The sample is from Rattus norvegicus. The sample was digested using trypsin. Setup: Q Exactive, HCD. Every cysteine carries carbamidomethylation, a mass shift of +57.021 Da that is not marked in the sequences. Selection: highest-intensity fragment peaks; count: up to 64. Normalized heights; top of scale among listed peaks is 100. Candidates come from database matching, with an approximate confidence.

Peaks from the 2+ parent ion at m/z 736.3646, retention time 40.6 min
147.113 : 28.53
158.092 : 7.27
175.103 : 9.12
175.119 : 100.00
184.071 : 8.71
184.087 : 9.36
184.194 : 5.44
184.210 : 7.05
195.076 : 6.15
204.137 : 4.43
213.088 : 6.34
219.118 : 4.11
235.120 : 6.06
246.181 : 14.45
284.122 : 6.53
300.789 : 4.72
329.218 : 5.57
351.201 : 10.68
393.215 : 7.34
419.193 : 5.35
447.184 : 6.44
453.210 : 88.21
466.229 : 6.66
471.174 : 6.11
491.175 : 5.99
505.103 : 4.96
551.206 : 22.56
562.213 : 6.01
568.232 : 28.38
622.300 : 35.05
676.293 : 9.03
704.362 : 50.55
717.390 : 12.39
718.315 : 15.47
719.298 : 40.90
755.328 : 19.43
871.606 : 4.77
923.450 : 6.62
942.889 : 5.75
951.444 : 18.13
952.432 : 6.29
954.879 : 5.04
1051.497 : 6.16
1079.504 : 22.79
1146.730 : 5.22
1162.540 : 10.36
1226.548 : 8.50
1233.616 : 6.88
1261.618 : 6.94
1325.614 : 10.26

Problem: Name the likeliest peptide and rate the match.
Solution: [Gln->pyro-Glu]-QEETQRPVQM[Oxidation]VK
Confidence: very strong, 99%

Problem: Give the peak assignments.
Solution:
147.113 y1
246.181 y2
393.215 y3
717.390 y6
471.174 b4
755.328 b6
951.444 b8
1079.504 b9
1226.548 b10
1325.614 b11
329.218 y3-CH4SO
1162.540 b10-CH4SO
1261.618 b11-CH4SO
213.088 a2
923.450 a8
704.362 precursor-CH4SO(2+)

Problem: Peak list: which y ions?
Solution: y1, y2, y3 and y6.